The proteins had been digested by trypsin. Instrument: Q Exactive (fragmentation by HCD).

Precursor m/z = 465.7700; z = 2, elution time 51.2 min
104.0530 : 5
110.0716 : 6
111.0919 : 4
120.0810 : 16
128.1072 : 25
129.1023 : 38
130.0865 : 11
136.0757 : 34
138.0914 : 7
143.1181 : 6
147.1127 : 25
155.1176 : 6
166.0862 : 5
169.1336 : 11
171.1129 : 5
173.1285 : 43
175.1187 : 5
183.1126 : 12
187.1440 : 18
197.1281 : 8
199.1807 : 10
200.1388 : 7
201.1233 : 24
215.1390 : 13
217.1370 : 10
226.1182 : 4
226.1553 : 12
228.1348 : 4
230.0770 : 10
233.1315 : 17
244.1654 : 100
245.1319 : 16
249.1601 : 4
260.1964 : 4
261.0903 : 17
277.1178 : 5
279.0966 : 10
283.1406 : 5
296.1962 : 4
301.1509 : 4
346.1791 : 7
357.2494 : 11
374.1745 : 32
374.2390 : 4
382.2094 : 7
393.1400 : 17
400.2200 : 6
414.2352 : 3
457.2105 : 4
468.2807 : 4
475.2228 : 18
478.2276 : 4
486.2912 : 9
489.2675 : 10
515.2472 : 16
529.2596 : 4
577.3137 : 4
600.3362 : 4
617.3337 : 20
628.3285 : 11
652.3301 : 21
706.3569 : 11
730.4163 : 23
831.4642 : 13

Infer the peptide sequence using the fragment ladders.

The neutral mass of the precursor (m/z 465.7700, 2+) is 929.525 Da.

Take water plus a proton (19.018) as the start and read the y series from the C-terminus:
y1 147.1127: +128.0949 = K
y2 244.1654: +97.0527 = P
y3 357.2494: +113.0840 = L/I
y4 486.2912: +129.0418 = E
y5 617.3337: +131.0425 = M
y6 730.4163: +113.0826 = L/I
y7 831.4642: +101.0479 = T
Interval from the last y ion to the full peptide (MH+): 99.07 = V

Record: peptide VTLMEIPK, matched; mass 929.526 Da, calculated. The steps do not tell L from I, so the letters chosen there are not shown by the ladders.

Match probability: 0.99
Peak labels: 244.17 y2; 173.13 a2; 129.10 y1-H2O; 374.17 LME internal; 147.11 y1; 201.12 b2; 730.42 y6; 617.33 y5; 475.22 TLME internal; 831.46 y7; 183.11 b2-H2O; 226.16 y2-H2O; 357.25 y3; 130.09 y1-NH3; 486.29 y4; 346.18 TLM internal; 104.05 immonium M; 296.20 b3-H2O; 468.28 y4-H2O